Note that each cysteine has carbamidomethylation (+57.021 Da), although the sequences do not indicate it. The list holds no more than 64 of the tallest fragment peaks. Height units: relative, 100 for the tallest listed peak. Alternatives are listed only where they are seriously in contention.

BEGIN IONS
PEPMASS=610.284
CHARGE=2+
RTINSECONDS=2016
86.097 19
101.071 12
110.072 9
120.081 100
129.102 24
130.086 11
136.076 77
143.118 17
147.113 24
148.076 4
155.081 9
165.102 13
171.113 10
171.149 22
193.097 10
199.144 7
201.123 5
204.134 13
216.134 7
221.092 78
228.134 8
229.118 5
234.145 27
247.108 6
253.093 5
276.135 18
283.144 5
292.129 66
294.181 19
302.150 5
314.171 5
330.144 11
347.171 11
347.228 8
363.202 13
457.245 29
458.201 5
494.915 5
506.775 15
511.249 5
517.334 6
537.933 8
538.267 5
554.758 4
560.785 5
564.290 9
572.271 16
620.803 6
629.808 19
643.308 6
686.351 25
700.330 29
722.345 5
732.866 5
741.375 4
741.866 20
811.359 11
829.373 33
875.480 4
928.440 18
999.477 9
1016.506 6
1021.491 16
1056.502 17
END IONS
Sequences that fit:
  YGAVEGAN[Deamidated]YFK | 99%
Modified residues: deamidation on N8 | Chemical formula: C57H78N12O18 | Share of listed intensity explained: 60% | Backbone bonds with an ion: 10 of 10 | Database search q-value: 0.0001 | Neutral mass: 1218.553 Da | Order not fixed by the main ion series: none
Marked peaks: 120.081 -> F immonium | 129.102 -> y1-H2O | 130.086 -> y1-NH3 | 136.076 -> Y immonium | 143.118 -> internal AV-CO | 147.113 -> y1 | 171.113 -> internal AV | 193.097 -> a2 | 201.123 -> internal VE-CO | 221.092 -> b2 | 228.134 -> internal GAV | 229.118 -> internal VE | 292.129 -> b3 | 294.181 -> y2 | 457.245 -> y3 | 572.271 -> y4 | 643.308 -> y5 | 700.330 -> y6 | 811.359 -> y7-H2O | 829.373 -> y7 | 928.440 -> y8 | 999.477 -> y9 | 1056.502 -> y10

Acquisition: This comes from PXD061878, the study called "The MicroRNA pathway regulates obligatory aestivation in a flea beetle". The sample under study is from Psylliodes chrysocephalus. Experimental condition: material: whole body, adult females (pool of 4). Digested with trypsin. Instrument: Q Exactive (fragmentation by HCD).